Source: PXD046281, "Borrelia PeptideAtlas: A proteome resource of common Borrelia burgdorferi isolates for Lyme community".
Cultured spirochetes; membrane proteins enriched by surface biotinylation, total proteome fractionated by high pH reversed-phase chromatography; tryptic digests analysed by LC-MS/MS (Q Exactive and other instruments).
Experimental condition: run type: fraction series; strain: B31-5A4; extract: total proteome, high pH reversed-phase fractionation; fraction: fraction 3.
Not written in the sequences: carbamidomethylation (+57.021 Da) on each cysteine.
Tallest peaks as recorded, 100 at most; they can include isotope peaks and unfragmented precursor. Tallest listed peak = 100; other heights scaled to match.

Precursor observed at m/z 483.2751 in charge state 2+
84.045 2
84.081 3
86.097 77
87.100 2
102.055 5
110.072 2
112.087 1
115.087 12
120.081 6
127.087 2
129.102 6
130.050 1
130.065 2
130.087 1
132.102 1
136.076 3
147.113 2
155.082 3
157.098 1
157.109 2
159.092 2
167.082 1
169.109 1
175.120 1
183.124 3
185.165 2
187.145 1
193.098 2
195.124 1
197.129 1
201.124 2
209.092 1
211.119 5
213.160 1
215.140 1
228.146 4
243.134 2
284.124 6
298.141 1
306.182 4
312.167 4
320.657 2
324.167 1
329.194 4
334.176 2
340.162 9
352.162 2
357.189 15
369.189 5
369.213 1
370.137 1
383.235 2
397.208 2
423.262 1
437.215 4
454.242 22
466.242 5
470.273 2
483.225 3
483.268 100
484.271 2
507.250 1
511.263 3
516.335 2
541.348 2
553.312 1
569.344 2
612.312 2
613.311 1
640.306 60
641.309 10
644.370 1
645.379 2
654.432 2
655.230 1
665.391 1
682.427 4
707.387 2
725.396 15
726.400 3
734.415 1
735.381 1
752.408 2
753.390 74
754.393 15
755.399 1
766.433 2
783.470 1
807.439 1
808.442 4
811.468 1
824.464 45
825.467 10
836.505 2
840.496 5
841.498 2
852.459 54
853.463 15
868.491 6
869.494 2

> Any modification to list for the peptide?
Yes. Reportable: phosphorylation on S5.

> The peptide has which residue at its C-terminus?
Lysine, written K.

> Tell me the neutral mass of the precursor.
M = (m/z − 1.00728) × 2 = 964.536 Da.

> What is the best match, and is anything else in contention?
IVLVS[Phospho]LNK
Confidence: 85%

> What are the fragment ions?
{"147.113": "y1", "640.306": "y5", "320.657": "y5^2+", "753.390": "y6", "852.459": "y7", "213.160": "b2", "129.102": "y1-H2O", "130.087": "y1-NH3", "735.381": "y6-H2O", "185.165": "a2", "483.268": "p^2+", "84.081": "immonium K-NH3", "86.097": "immonium L/I", "87.100": "immonium L/I isotope", "641.309": "y5 isotope", "754.393": "y6 isotope", "755.399": "y6 2nd isotope", "853.463": "y7 isotope"}